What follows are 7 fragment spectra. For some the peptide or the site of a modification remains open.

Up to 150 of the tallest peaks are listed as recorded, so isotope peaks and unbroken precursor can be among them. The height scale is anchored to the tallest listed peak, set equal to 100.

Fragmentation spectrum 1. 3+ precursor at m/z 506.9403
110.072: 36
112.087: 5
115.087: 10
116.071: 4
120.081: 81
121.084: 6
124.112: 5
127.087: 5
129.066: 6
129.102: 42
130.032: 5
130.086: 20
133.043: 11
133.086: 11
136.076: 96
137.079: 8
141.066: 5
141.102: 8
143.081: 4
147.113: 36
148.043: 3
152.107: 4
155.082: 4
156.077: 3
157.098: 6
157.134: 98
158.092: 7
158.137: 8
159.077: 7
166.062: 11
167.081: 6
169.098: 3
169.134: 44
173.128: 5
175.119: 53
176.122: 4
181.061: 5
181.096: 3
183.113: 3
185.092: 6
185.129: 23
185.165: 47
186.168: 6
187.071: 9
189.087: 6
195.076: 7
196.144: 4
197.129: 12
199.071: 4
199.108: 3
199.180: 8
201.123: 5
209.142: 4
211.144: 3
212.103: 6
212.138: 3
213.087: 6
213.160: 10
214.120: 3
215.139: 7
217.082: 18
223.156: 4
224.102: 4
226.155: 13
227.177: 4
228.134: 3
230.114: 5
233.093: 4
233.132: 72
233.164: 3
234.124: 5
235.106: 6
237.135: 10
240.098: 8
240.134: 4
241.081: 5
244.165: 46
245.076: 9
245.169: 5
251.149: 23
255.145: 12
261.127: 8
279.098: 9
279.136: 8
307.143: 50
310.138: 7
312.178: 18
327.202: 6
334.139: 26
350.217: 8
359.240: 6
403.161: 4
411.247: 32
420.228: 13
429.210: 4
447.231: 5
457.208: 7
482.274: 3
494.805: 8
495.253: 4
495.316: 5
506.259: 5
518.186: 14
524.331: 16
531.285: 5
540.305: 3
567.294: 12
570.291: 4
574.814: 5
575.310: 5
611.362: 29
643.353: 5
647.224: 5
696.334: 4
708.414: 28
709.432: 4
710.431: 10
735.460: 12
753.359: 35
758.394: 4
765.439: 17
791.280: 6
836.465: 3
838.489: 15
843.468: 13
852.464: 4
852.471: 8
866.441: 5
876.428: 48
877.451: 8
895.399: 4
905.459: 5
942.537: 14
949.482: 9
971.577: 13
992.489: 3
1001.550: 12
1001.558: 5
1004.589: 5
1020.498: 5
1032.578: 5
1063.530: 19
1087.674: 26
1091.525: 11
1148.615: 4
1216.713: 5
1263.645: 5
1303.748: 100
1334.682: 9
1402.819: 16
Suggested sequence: AIADFYQNRPVPK (95%)
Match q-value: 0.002
Interpreted peaks: 112.087 immonium R-NH3, 120.081 immonium F, 121.084 immonium F isotope, 129.102 y(1)-H2O, 130.086 y(1)-NH3, 136.076 immonium Y, 137.079 immonium Y isotope, 147.113 y(1), 157.134 a(2), 158.137 a(2) isotope, 185.129 b(2), 226.155 y(2)-H2O, 244.165 y(2), 245.169 y(2) isotope, 334.139 internal-ADF, 574.814 y(9)++, 710.431 y(6), 838.489 y(7), 1001.550 y(8), 1148.615 y(9), 1263.645 y(10), 1334.682 y(11)

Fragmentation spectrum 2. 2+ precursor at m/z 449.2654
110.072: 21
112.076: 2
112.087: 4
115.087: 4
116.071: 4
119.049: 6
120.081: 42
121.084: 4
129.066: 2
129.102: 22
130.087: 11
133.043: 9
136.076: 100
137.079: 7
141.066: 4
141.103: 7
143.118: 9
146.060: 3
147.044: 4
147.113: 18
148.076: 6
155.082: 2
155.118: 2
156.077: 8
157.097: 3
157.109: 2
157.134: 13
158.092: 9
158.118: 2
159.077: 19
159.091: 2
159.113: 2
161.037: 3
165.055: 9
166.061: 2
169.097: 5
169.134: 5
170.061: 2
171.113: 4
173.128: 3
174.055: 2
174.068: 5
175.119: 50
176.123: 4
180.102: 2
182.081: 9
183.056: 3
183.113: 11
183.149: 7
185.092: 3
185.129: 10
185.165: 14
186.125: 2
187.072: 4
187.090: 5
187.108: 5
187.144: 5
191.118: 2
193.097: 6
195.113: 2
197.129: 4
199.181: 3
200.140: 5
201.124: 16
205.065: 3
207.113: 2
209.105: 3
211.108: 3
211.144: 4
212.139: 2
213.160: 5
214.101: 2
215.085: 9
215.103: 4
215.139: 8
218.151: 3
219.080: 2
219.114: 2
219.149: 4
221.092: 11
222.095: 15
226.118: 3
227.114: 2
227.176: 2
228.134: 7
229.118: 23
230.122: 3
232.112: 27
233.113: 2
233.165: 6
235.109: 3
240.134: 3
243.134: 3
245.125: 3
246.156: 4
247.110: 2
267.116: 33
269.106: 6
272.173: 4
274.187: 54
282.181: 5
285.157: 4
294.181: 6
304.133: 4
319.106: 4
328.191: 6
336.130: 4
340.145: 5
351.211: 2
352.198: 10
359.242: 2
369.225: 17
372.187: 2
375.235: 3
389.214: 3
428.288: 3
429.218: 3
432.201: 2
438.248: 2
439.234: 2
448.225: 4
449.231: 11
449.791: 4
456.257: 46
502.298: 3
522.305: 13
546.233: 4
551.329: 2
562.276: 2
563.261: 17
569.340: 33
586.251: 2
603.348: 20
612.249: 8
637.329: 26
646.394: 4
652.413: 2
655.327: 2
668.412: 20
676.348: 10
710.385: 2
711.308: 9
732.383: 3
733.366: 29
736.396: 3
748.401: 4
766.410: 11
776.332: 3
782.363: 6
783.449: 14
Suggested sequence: LDVLSPPR with an M+1 precursor (99%)
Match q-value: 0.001
Interpreted peaks: 112.087 immonium R-NH3, 157.109 y(1)-H2O, 158.092 y(1)-NH3, 175.119 y(1), 176.123 y(1) isotope, 201.124 a(2), 211.108 b(2)-H2O, 229.118 b(2), 230.122 b(2) isotope, 272.173 y(2), 328.191 b(3), 351.211 y(3)-H2O, 352.198 y(3)-NH3, 369.225 y(3), 438.248 y(4)-H2O, 439.234 y(4)-NH3, 456.257 y(4), 551.329 y(5)-H2O, 569.340 y(5), 668.412 y(6), 766.410 y(7)-NH3

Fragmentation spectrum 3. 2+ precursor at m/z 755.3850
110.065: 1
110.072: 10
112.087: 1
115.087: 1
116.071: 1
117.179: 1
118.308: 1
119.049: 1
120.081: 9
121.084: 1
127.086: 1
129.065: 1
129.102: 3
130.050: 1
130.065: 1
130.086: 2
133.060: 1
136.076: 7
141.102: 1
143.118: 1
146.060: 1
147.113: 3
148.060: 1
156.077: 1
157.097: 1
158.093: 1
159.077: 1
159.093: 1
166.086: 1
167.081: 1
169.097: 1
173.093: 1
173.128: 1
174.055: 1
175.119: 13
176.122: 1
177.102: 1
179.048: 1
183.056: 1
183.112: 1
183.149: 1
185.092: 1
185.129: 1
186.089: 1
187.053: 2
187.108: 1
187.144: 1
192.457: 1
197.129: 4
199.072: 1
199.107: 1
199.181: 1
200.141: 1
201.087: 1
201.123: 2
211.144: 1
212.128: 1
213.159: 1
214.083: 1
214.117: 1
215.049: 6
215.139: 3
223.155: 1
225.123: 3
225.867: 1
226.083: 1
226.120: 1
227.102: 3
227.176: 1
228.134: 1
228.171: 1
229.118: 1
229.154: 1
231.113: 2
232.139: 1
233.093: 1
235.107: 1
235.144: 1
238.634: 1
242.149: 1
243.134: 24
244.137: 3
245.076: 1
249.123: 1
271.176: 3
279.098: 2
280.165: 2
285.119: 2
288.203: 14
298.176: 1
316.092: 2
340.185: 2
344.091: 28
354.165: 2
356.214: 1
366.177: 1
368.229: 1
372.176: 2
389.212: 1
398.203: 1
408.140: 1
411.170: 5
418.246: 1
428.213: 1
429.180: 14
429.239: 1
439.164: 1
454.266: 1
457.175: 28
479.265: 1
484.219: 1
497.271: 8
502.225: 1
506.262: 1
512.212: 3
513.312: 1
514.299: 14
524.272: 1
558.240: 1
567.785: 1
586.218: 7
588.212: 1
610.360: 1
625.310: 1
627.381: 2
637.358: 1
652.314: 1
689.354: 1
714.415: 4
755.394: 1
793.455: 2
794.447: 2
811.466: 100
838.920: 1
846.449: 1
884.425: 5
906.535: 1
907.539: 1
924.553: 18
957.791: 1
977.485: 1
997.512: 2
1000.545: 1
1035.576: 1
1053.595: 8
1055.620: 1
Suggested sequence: C[Pyro-carbamidomethyl]AELELPSLPEIR (75%)
Interpreted peaks: 112.087 immonium R-NH3, 157.097 internal-PS-CO, 158.093 y(1)-NH3, 167.081 internal-PS-H2O, 173.093 internal-AE-CO, 173.128 internal-SL-CO, 175.119 y(1), 176.122 y(1) isotope, 183.112 internal-SL-H2O, 183.149 internal-LP-CO, 185.092 internal-PS, 187.053 a(2), 199.107 internal-PE-CO, 201.087 internal-AE, 201.123 internal-SL, 211.144 internal-LP, 215.049 b(2), 215.139 internal-EL-CO, 225.123 internal-EL-H2O, 227.102 internal-PE, 243.134 internal-EL, 244.137 internal-EL isotope, 271.176 y(2)-NH3, 280.165 internal-LPS-H2O, 288.203 y(2), 298.176 internal-LPS, 340.185 internal-ELP, 344.091 b(3), 354.165 internal-ELE-H2O, 372.176 internal-ELE, 429.180 a(4), 439.164 b(4)-H2O, 454.266 y(8)-NH3++, 457.175 b(4), 497.271 y(4)-NH3, 514.299 y(4), 524.272 internal-PSLPE, 586.218 b(5), 610.360 y(5)-NH3, 627.381 y(5), 637.358 internal-PSLPEI, 714.415 y(6), 793.455 y(7)-H2O, 794.447 y(7)-NH3, 811.466 y(7), 906.535 y(8)-H2O, 924.553 y(8), 1035.576 y(9)-H2O, 1053.595 y(9)

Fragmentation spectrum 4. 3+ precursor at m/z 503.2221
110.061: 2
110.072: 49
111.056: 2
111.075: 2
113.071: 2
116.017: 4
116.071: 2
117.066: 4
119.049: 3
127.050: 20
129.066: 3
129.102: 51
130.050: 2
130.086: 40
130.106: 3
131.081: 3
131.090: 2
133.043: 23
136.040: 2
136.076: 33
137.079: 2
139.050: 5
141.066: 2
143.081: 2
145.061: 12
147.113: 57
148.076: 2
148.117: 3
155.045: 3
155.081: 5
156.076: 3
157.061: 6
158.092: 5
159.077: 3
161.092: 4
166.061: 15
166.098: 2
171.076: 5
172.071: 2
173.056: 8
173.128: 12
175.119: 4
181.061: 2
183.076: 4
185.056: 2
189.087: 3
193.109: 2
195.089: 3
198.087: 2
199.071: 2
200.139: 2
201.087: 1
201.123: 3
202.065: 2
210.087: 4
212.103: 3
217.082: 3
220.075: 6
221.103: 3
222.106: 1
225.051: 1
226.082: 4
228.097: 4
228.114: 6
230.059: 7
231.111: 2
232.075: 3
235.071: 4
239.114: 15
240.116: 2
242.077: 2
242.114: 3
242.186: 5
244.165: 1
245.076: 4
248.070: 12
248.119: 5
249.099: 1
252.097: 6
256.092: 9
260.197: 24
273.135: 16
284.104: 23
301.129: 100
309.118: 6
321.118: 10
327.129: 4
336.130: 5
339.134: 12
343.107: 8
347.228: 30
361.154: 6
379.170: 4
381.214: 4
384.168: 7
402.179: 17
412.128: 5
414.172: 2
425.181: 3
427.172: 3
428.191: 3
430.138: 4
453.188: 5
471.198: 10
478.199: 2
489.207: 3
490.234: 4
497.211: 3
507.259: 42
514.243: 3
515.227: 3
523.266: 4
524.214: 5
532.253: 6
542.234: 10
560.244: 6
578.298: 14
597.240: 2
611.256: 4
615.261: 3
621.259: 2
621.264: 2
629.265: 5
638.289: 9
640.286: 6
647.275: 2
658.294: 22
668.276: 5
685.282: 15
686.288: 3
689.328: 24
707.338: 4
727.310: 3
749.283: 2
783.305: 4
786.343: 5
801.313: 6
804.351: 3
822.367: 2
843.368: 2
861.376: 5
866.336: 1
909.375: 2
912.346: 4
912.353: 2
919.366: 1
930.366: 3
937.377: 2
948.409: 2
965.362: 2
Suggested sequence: YHTSASGD[Dehydrated]EAC[Carbamidomethyl]SLK (70%) or YHTSAS[Dehydrated]GDEAC[Carbamidomethyl]SLK (10%) or YHTS[Dehydrated]ASGDEAC[Carbamidomethyl]SLK (5%)
Too few site-determining ions to place the modification firmly.
Interpreted peaks (top candidate): 110.072 immonium H, 111.075 immonium H isotope, 117.066 internal-SG-CO, 127.050 internal-GD[Dehydrated]-CO, 129.102 y(1)-H2O, 130.086 y(1)-NH3, 130.106 y(1)-H2O isotope, 131.081 internal-SA-CO, 131.090 y(1)-NH3 isotope, 133.043 immonium C(cam), 136.076 immonium Y, 137.079 immonium Y isotope, 141.066 internal-SA-H2O, 145.061 internal-SG, 147.113 y(1), 148.117 y(1) isotope, 155.045 internal-GD[Dehydrated], 159.077 internal-SA, 161.092 internal-TS-CO, 171.076 internal-TS-H2O, 173.128 internal-SL-CO, 183.076 internal-EA-H2O, 189.087 internal-TS, 201.087 internal-EA, 201.123 internal-SL, 220.075 internal-C[Carbamidomethyl]S-CO, 221.103 internal-HT-H2O, 230.059 internal-C[Carbamidomethyl]S-H2O, 232.075 internal-AC[Carbamidomethyl], 239.114 internal-HT, 240.116 internal-HT isotope, 242.077 internal-SGD[Dehydrated], 242.186 y(2)-H2O, 248.070 internal-C[Carbamidomethyl]S, 260.197 y(2), 273.135 a(2), 301.129 b(2), 347.228 y(3), 361.154 internal-C[Carbamidomethyl]SL, 384.168 b(3)-H2O, 402.179 b(3), 471.198 b(4)-H2O, 489.207 b(4), 490.234 y(4)-NH3, 497.211 parent-H2O+++, 507.259 y(4), 532.253 a(5), 542.234 b(5)-H2O, 560.244 b(5), 578.298 y(5), 629.265 b(6)-H2O, 647.275 b(6), 689.328 y(6)-H2O, 707.338 y(6), 783.305 b(8)-H2O, 786.343 y(7)-H2O, 801.313 b(8), 804.351 y(7), 843.368 y(8)-H2O, 861.376 y(8), 912.346 b(9)-H2O, 930.366 b(9), 948.409 y(9)

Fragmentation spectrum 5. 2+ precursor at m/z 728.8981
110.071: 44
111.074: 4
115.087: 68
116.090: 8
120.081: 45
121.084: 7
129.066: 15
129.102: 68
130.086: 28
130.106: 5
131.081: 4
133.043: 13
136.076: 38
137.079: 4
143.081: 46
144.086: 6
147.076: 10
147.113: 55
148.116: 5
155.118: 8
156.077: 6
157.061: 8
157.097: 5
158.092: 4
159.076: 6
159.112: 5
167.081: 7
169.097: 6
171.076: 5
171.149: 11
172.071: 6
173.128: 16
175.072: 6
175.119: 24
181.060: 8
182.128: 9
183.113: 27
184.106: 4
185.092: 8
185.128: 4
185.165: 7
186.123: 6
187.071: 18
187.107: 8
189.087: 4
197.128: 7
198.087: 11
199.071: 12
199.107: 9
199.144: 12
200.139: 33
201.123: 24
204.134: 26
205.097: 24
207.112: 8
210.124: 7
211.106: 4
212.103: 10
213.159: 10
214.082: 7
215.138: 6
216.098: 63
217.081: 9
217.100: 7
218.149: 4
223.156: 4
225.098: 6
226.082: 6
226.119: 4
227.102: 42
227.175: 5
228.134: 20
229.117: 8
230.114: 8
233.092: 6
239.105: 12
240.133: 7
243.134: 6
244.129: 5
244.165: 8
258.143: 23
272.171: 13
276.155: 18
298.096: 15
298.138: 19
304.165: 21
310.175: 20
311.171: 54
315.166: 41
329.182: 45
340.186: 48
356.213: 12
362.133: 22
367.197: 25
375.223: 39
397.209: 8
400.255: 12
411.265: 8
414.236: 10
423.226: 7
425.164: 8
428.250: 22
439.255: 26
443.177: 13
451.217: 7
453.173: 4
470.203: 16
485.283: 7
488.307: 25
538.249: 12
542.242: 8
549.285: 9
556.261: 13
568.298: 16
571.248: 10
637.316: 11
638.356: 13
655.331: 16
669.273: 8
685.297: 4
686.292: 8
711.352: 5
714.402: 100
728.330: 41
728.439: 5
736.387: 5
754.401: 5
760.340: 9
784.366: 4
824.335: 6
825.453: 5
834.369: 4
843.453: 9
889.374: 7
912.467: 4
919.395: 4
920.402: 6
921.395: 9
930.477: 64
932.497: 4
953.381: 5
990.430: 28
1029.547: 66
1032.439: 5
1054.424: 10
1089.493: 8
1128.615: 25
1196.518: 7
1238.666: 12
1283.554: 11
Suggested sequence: ISQVVSEPEIVEK (99%)
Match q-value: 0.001
Interpreted peaks: 129.102 y(1)-H2O, 130.086 y(1)-NH3, 130.106 y(1)-H2O isotope, 147.113 y(1), 148.116 y(1) isotope, 173.128 a(2), 183.113 b(2)-H2O, 201.123 b(2), 258.143 y(2)-H2O, 276.155 y(2), 311.171 b(3)-H2O, 315.166 internal-SQV, 329.182 b(3), 340.186 internal-PEI, 375.223 y(3), 400.255 a(4), 414.236 internal-SQVV, 428.250 b(4), 439.255 internal-PEIV, 443.177 internal-SEPE, 488.307 y(4), 568.298 internal-PEIVE, 714.402 y(6), 843.453 y(7), 912.467 y(8)-H2O, 930.477 y(8), 1029.547 y(9), 1128.615 y(10), 1238.666 y(11)-H2O

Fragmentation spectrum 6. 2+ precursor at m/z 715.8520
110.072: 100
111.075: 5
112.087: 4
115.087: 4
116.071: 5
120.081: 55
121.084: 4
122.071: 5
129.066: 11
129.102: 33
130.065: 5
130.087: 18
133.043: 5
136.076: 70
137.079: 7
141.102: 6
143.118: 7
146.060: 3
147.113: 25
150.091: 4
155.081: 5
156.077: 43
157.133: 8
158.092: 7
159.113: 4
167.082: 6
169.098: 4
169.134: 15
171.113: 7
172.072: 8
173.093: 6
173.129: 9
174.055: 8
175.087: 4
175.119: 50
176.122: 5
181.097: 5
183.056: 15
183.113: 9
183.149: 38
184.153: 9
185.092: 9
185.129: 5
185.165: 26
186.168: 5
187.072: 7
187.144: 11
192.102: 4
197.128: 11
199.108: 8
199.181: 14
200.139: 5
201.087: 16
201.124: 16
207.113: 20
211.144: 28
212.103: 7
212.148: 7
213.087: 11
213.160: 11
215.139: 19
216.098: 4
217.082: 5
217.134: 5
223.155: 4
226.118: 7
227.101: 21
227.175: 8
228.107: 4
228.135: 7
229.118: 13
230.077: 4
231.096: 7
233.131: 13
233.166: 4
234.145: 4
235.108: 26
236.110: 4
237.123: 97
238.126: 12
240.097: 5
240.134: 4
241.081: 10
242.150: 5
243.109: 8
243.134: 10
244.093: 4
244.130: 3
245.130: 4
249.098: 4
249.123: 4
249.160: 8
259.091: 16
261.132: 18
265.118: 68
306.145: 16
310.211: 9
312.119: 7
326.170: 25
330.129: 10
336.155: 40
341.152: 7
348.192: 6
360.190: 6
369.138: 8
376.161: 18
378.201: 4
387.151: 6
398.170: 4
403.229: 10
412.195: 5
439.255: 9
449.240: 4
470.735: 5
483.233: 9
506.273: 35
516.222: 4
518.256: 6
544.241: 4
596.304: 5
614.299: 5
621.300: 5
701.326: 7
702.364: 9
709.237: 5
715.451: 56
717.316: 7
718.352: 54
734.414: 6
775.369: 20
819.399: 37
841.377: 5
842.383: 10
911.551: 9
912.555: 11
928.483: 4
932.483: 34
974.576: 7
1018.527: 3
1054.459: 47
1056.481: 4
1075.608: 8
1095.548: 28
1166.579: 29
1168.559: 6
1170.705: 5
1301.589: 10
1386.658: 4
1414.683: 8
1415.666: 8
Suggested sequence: TYAYLTPDLW[Dioxidation]R (90%)
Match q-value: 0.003
Interpreted peaks: 112.087 immonium R-NH3, 136.076 immonium Y, 137.079 immonium Y isotope, 158.092 y(1)-NH3, 175.119 y(1), 176.122 y(1) isotope, 237.123 a(2), 238.126 a(2) isotope, 265.118 b(2), 326.170 internal-PDL, 336.155 b(3), 348.192 internal-AYL, 360.190 internal-YLT-H2O, 376.161 y(2)-NH3, 378.201 internal-YLT, 398.170 internal-YAY, 449.240 internal-AYLT, 506.273 y(3), 544.241 internal-PDLW[Dioxidation], 621.300 y(4), 701.326 y(5)-NH3, 718.352 y(5), 819.399 y(6), 932.483 y(7), 1095.548 y(8), 1166.579 y(9)

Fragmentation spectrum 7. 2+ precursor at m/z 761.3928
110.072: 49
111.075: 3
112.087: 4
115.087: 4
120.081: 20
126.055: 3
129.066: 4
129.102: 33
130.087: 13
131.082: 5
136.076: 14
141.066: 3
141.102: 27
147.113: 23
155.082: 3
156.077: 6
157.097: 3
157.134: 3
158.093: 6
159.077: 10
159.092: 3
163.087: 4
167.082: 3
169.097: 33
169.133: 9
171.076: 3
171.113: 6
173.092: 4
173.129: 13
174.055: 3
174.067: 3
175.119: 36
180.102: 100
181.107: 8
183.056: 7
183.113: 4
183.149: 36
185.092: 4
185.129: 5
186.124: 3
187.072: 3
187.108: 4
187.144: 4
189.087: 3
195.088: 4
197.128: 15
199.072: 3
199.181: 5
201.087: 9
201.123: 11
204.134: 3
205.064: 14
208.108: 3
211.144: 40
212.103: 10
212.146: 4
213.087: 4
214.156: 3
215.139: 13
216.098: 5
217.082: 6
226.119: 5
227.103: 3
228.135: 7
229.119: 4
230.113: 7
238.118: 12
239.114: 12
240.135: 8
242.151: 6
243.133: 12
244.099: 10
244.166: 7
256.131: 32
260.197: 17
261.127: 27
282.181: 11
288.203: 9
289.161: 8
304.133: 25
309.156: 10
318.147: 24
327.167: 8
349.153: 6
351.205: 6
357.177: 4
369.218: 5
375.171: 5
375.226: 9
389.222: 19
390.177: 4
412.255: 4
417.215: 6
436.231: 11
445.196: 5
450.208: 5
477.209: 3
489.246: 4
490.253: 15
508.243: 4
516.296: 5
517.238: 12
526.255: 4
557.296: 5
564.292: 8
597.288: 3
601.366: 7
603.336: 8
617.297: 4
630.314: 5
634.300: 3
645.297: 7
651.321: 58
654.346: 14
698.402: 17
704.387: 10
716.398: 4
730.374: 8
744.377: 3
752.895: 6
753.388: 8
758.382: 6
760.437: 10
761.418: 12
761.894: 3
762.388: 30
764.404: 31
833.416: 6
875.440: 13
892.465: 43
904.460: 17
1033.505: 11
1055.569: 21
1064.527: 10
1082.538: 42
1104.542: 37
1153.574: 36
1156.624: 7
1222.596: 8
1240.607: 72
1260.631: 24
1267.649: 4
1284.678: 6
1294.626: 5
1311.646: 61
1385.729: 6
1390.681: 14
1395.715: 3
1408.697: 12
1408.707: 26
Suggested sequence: LPASAW[Trp->Kynurenin]QISQFNR (90%)
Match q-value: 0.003
Interpreted peaks: 112.087 immonium R-NH3, 120.081 immonium F, 158.093 y(1)-NH3, 159.092 immonium W, 175.119 y(1), 183.149 a(2), 211.144 b(2), 212.103 internal-ASA-H2O, 212.146 b(2) isotope, 230.113 internal-ASA, 238.118 internal-PAS-H2O, 256.131 internal-PAS, 282.181 b(3), 289.161 y(2), 327.167 internal-PASA, 349.153 internal-SAW[Trp->Kynurenin], 351.205 b(4)-H2O, 390.177 internal-AW[Trp->Kynurenin]Q, 436.231 y(3), 477.209 internal-SAW[Trp->Kynurenin]Q, 517.238 internal-PASAW[Trp->Kynurenin], 564.292 y(4), 634.300 y(5)-NH3, 645.297 internal-PASAW[Trp->Kynurenin]Q, 651.321 y(5), 758.382 b(7), 764.404 y(6), 875.440 y(7)-NH3, 892.465 y(7), 1064.527 y(8)-H2O, 1082.538 y(8), 1153.574 y(9), 1222.596 y(10)-H2O, 1240.607 y(10), 1294.626 y(11)-NH3, 1311.646 y(11), 1390.681 y(12)-H2O, 1408.697 y(12)

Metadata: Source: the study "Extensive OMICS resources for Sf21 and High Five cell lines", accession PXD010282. The study's record names Spodoptera frugiperda and Trichoplusia ni. Proteins were digested with trypsin. Multiply charged fragments may be listed at their singly charged m/z, since the data were charge-deconvoluted.